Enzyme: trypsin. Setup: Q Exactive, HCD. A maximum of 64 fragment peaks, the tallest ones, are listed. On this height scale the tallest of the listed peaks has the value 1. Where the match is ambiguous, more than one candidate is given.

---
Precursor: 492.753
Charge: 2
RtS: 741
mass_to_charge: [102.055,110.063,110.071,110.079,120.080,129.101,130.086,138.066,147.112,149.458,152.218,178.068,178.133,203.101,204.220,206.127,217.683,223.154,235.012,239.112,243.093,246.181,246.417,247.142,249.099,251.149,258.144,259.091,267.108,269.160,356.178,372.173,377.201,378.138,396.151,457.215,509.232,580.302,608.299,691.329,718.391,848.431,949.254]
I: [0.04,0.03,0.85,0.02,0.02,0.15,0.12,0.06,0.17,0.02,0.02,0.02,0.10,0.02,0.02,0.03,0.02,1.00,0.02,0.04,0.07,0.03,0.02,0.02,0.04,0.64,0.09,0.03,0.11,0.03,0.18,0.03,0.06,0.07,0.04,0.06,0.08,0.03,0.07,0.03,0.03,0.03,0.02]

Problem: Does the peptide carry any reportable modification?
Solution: No reportable modification.

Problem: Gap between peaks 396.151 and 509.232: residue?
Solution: The gap comes to 113.081. The residue that fits is leucine or isoleucine (L/I), residue mass 113.084.

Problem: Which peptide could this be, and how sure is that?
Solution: HEELVTEK
Confidence: 0.98

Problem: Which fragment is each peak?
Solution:
m/z 102.06: imm(E)
m/z 110.07: imm(H)
m/z 129.10: y1-H2O
m/z 130.09: y1-NH3
m/z 147.11: y1
m/z 239.11: a2
m/z 249.10: b2-H2O
m/z 258.14: y2-H2O
m/z 267.11: b2
m/z 372.17: internal-EEL
m/z 377.20: y3
m/z 378.14: b3-H2O
m/z 396.15: b3
m/z 509.23: b4
m/z 580.30: a5
m/z 608.30: b5
m/z 691.33: b6-H2O
m/z 718.39: y6

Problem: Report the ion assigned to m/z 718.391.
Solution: The peak at m/z 718.391 comes from y6, that is, the last 6 residues (ELVTEK), charge 1+.